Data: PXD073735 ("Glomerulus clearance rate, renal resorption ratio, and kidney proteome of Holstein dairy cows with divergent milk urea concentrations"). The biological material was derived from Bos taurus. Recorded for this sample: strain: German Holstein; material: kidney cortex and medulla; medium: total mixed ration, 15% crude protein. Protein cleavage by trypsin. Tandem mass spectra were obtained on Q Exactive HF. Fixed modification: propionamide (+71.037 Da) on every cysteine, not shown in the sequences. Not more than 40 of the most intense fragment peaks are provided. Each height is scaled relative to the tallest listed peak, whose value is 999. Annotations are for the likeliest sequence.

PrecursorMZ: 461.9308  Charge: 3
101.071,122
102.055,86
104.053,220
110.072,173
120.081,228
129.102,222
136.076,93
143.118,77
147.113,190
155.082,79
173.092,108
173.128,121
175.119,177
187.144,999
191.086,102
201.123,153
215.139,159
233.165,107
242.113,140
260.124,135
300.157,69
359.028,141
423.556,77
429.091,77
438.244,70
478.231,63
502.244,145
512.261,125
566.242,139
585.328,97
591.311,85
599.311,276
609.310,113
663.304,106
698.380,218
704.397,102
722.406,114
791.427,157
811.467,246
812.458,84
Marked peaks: 175.119 (y1 +R), 599.311 (y4 +HCL), 300.157 (y4(2+)), 698.380 (y5 +V), 811.467 (y6 +L), 585.328 (y10(2+)), 215.139 (b2 +TI), 187.144 (a2), 242.113 (TSA-H2O internal), 260.124 (TSA internal), 110.072 (H immonium)
Peptide matches:
  TITSAVLVHCLR | 0.90
Elemental formula: C60H106N18O17S
Theoretical neutral mass: 1382.7704 Da
Share of listed intensity explained: 43%
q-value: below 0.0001
Measured neutral mass: 1382.771 Da